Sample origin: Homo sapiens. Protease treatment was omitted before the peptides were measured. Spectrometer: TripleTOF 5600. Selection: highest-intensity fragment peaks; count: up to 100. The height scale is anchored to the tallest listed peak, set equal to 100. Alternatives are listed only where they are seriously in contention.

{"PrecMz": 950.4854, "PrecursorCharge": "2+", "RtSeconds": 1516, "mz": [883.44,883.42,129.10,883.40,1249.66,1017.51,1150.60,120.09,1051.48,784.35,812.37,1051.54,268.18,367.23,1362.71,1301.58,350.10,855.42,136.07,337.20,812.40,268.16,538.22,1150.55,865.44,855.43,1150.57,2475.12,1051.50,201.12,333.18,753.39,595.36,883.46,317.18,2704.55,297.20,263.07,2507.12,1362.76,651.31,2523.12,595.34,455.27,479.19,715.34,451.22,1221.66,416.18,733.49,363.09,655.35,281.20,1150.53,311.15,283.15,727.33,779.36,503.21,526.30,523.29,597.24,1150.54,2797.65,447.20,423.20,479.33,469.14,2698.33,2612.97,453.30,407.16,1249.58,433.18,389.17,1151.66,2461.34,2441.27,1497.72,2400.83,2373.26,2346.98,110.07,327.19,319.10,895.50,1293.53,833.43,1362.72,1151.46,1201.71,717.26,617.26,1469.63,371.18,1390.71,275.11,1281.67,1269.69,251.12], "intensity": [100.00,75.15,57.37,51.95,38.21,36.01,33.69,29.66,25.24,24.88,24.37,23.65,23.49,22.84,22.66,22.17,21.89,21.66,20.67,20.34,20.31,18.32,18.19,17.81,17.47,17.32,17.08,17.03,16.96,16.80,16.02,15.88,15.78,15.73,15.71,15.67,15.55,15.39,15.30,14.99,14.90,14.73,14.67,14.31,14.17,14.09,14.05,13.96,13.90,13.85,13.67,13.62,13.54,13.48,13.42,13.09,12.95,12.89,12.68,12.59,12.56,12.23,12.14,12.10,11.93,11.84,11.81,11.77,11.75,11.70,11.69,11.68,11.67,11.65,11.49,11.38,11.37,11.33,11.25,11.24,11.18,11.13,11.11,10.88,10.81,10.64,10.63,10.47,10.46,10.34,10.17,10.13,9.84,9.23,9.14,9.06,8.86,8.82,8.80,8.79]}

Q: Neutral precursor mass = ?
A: 1898.956 Da, from (m/z − 1.00728) × 2.

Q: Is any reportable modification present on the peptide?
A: Yes. Present: oxidation on M16.

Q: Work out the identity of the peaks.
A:
  297.20 b3
  337.20 b4-17
  423.20 y4
  451.22 b5-18
  538.22 y5
  651.31 y6
  727.33 b7
  784.35 b8
  855.42 a9
  865.44 b9-18
  883.42 b9
  1017.51 y10
  1051.50 b11
  1150.57 b12
  1221.66 a13
  1249.66 b13
  1362.72 b14

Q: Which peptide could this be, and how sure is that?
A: APKGDEEGVPAVVIDM[Oxidation]SGL
Chance of being right: 0.99

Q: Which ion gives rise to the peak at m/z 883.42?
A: Peak at m/z 883.42, assigned b9: the first 9 residues (APKGDEEGV), charge 1+.

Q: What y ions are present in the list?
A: y4, y5, y6 and y10.

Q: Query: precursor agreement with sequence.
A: Using the theoretical m/z of 950.4720, one obtains an error of +14.0 ppm.